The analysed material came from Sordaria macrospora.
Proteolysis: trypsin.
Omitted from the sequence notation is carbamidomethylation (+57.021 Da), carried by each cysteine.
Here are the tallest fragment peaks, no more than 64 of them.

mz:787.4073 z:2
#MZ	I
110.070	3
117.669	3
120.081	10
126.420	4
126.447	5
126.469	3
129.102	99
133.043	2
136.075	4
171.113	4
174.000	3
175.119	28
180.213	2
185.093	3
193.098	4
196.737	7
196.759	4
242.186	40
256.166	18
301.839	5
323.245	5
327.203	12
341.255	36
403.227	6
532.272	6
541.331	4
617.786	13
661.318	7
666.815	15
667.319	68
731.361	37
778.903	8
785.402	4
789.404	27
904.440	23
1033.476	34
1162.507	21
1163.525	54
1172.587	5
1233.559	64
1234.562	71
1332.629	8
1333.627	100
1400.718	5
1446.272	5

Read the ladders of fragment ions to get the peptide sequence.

The precursor at m/z 787.4073 with charge 2+ has a neutral mass of 1572.800 Da.

Take water plus a proton (19.018) as the start and read the y series from the C-terminus:
y1 175.119: +156.101 = R
y3 403.227: +228.108 = maybe D + L/I, or E + V, or M + P; order not shown
y4 532.272: +129.045 = E
y5 661.318: +129.046 = E
y6 789.404: +128.086 = K
y7 904.440: +115.036 = D
y8 1033.476: +129.036 = E
y9 1162.507: +129.031 = E
y10 1233.559: +71.052 = A
y11 1332.629: +99.070 = V
Taking the last y ion from MH+ leaves 241.18 = maybe K + L/I; order not shown

Reading from the N-terminal end, the b series starts at a proton (1.007):
b2 242.186: +241.179 = maybe K + L/I; order not shown
b3 341.255: +99.069 = V
b5 541.331: +200.076 = maybe A + E; order not shown
b7 785.402: +244.071 = maybe D + E, or M(+15.99) + P; order not shown

Partial sequence: [gap 241.179]VAEEDKEE[gap 228.108]R.

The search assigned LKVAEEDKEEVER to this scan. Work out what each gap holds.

- LK: calculated 241.179, observed 241.179
- VE: calculated 228.111, observed 228.108
Whole peptide: calculated 1572.800 Da, measured 1572.800.

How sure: secure
Peak assignments:
175.119	y1
242.186	b2
323.245	b3-H2O
341.255	b3
403.227	y3
532.272	y4
541.331	b5
661.318	y5
666.815	y11++
778.903	precursor-NH3++
785.402	b7
789.404	y6
904.440	y7
1033.476	y8
1162.507	y9
1233.559	y10
1234.562	y10 13C
1332.629	y11